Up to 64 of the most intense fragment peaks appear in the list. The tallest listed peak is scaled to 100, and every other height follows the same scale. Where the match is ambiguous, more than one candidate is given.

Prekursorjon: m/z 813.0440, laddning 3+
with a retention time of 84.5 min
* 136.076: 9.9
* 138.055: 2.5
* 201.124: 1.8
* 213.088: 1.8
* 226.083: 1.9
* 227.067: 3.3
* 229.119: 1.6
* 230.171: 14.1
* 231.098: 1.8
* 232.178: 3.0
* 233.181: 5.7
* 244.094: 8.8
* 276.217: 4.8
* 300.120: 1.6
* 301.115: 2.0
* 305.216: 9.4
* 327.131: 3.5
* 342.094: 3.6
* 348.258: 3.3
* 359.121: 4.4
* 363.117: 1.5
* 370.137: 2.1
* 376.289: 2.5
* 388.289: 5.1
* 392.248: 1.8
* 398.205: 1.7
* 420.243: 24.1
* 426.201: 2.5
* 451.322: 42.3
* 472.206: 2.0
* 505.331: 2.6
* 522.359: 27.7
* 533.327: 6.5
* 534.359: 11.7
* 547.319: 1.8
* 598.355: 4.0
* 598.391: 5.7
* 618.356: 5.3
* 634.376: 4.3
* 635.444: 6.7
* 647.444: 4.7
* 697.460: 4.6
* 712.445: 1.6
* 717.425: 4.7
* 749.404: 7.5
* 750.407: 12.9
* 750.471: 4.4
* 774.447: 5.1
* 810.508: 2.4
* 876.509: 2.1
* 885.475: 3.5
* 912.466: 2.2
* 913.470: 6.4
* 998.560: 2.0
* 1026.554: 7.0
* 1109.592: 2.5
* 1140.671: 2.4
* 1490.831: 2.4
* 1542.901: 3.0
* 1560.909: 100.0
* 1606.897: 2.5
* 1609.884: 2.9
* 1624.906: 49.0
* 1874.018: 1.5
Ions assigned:
451.322 y1
522.359 y2
136.076 Y immonium
305.216 whole tag
244.094 b2
635.444 y3
750.471 y4
359.121 internal DQD
227.067 b2-NH3
505.331 y2-NH3
370.137 b4-H2O
472.206 internal LDQD
301.115 b3
226.083 b2-H2O
363.117 internal C[Carbamidomethyl]MA
Best match: DQGSYTC[Carbamidomethyl]MASTELDQDLAK[TMTpro] [fairly high, 90%]
Modifications: carbamidomethylation on C7 and a TMTpro tag on K19
Chemical formula: C94[13C]7H162N24[15N]2O39S2
Calculated monoisotopic mass: 2436.1109 Da
Precursor error: -0.3 ppm
Matched intensity: 26%
Species: Rattus norvegicus
Observed mass: 2436.110 Da
Residues whose order the peaks leave open: D1-Q2, S4-Q15

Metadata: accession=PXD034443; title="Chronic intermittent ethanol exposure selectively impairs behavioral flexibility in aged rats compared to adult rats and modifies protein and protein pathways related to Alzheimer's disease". Source species: Rattus norvegicus. The sample: material: hippocampus; time: young adult (8 weeks old at start); tmt mix: ethanol gavage and water gavage rats; fraction: 5. Enzymatic digestion was performed using trypsin. The instrument used was Q Exactive HF.